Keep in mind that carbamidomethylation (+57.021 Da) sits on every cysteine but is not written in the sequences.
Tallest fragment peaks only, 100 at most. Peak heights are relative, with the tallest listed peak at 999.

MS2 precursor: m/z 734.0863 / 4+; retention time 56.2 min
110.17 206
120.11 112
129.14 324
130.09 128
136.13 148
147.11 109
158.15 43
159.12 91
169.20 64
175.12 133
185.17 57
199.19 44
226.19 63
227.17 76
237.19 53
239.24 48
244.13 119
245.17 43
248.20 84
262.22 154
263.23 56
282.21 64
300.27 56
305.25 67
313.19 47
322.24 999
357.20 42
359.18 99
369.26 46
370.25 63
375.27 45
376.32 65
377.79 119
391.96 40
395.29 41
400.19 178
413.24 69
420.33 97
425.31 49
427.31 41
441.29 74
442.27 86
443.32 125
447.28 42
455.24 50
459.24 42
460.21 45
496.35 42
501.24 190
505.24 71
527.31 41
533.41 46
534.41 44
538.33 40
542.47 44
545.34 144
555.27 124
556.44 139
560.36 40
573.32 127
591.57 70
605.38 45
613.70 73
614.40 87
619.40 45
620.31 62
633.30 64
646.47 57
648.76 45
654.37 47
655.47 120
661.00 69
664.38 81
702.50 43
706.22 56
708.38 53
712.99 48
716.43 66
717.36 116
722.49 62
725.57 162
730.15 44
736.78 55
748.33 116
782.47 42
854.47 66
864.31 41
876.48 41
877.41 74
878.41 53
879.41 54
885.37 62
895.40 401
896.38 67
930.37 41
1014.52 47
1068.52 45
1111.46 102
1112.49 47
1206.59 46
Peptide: KGGSEWHGSWNTYFNAPEHKDEGATK
Probability correct: 0.99
Formula: C130H181N37O42
Monoisotopic mass: 2932.3165 Da
Error: -0.1 ppm
Intensity explained: 28%
Bonds covered: 15 of 25
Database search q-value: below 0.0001
Measured neutral mass: 2932.316 Da
Ions assigned:
110.17  imm H
120.11  imm F
129.14  y1-H2O
136.13  imm Y
147.11  y1
158.15  a2
159.12  imm W
248.20  y2
359.18  y4-NH3
376.32  y4
420.33  b8^2
442.27  b5-NH3
443.32  y8^2
459.24  b5
505.24  y5
556.44  y10^2
620.31  y6
722.49  y13^2
748.33  y7
782.47  b7
854.47  y15^2
876.48  b15^2
885.37  y8
1014.52  y9
1111.46  y10

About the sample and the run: Source organism: Salmonella phage SPN3US. Conditions of this sample: material: cells; medium: M9CA medium with glucose. Protease: trypsin. Instrument for these spectra: Orbitrap Fusion Lumos. Low-resolution MS/MS; allow 0.5 m/z on fragment masses.